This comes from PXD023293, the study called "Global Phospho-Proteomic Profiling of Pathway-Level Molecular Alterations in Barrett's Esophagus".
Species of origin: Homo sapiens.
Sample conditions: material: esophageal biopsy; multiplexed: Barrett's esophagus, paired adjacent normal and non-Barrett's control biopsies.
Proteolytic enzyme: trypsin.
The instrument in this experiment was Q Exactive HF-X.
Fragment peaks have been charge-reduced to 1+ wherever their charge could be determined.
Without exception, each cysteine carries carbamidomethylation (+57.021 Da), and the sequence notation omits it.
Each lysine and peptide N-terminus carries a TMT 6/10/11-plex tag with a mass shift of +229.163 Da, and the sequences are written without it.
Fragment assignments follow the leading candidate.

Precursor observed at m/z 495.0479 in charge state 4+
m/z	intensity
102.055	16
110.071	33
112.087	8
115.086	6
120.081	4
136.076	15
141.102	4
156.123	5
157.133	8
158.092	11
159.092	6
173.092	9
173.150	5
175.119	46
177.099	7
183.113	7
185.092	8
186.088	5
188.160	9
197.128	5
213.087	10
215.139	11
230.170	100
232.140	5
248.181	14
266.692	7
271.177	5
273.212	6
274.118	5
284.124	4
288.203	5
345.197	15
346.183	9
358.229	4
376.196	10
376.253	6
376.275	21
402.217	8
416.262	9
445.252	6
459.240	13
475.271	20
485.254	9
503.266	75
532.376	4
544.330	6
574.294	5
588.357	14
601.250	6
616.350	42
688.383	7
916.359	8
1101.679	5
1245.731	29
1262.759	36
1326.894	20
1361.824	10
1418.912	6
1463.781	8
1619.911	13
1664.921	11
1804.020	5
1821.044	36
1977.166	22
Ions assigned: 376.275: y1 +K, 532.376: y2 +R, 266.692: y2++, 1262.759: y8, 1361.824: y9 +V, 345.197: b1 +D, 402.217: b2 +G, 503.266: b3 +T, 616.350: b4 +L, 1101.679: y6-NH3, 1245.731: y8-NH3, 485.254: b3-H2O, 475.271: a3, 588.357: a4, 1977.166: p, 112.087: Imm-R-NH3, 230.170: cleaved tag
Ranking: {"DGTLVSGGGKDRK": 0.99}
Precursor mass error: +0.1 ppm; Explained intensity: 48%; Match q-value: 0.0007; From protein: Echinoderm microtubule-associated protein-like 1 (EML1, O00423); Taxon: Homo sapiens; Neutral mass: 1976.162 Da; Order not shown by the fragments: S6-D11